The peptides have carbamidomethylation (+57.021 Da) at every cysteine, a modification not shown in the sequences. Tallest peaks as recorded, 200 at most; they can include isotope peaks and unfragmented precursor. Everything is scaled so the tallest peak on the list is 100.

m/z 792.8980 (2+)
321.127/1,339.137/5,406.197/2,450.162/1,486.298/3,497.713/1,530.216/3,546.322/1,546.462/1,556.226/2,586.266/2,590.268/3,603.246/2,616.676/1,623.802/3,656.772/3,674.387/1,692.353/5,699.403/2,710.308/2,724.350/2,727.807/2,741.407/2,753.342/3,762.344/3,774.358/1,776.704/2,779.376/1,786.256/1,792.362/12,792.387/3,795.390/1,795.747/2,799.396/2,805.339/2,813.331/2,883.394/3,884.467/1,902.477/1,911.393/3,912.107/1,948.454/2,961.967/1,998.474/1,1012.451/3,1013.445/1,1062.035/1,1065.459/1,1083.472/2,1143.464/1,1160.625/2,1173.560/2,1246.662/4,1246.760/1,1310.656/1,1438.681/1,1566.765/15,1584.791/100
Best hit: SNHSEEQVTALLEK [very likely]
Modifications: none
Chemical formula: C66H109N19O26
Theoretical neutral mass: 1583.7791 Da
Mass error: +1.5 ppm
Backbone bonds with an ion: 6 of 13
Protein match: ATP-dependent DNA helicase RecQ (SAMN05444388_103119, A0A1M5KKP0)
Residues: 467-480
Species: Flavobacterium johnsoniae
Order not fixed by the main ion series: S1-N2, S4-V8, L11-E13
Ions assigned:
- 321.13: b3-H2O
- 339.14: b3
- 497.71: b9-H2O++
- 590.27: b11-NH3++
- 692.35: y12++
- 883.39: a8
- 911.39: b8
- 1012.45: b9
- 1013.45: b9 13C
- 1065.46: b10-H2O
- 1083.47: b10
- 1246.66: y11
- 1438.68: b13
- 1584.79: precursor

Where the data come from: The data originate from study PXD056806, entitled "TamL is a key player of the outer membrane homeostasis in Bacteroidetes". Source species: Flavobacterium johnsoniae. Experimental condition: medium: CYE medium. The protein sample was treated with trypsin for digestion. MS used: timsTOF Pro.